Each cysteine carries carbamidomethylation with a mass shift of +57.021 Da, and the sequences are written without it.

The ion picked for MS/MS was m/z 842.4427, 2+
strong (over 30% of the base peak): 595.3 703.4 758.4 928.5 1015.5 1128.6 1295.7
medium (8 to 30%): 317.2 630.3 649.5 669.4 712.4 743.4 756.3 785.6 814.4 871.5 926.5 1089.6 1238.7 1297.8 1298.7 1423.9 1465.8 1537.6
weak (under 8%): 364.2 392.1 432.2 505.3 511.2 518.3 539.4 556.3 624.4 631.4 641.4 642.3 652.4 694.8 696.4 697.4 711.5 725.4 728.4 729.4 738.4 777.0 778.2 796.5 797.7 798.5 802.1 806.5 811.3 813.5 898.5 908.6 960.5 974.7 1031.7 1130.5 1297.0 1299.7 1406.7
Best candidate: unidentified
Precursor neutral mass: 1682.871 Da

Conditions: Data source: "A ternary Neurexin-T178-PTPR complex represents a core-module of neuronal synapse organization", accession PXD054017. Species listed for the study: Mus musculus and Rattus norvegicus. Proteins were proteolysed with trypsin. Low-resolution MS/MS; allow 0.5 m/z on fragment masses.